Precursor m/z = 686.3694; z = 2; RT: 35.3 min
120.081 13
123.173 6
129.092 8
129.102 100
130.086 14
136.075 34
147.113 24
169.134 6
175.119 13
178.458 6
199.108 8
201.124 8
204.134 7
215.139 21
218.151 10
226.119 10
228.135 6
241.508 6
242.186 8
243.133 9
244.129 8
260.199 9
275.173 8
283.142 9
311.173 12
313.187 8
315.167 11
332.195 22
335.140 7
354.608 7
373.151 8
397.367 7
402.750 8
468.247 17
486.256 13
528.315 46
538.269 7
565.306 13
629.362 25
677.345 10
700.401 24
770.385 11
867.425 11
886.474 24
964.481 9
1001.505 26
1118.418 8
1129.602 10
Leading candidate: ELKDWATPVNAK
Confidence: very strong
Mods: none; Share of listed intensity explained: 66%; Cleavages seen: 9 of 11; Neutral mass: 1370.724 Da
Ion assignments: 129.10 -> y1-H2O+ | 130.09 -> y1-NH3+ | 147.11 -> y1+ | 199.11 -> TP internal | 201.12 -> y2-NH3+ | 215.14 -> a2+ | 218.15 -> y2+ | 242.19 -> LK internal | 243.13 -> b2+ | 244.13 -> KD internal | 311.17 -> PVN internal | 315.17 -> y3-NH3+ | 332.20 -> y3+ | 373.15 -> DWA internal | 468.25 -> b4-H2O+ | 486.26 -> b4+ | 528.32 -> y5+ | 565.31 -> y10++ | 629.36 -> y6+ | 700.40 -> y7+ | 886.47 -> y8+ | 1001.51 -> y9+ | 1129.60 -> y10+

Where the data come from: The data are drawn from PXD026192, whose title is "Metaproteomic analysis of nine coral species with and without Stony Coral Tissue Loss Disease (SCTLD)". The sample: organism: Pseudodiploria strigosa; material: coral nubbin (tissue with skeleton). The enzyme used for digestion was trypsin. The spectra were recorded on Orbitrap Fusion Lumos.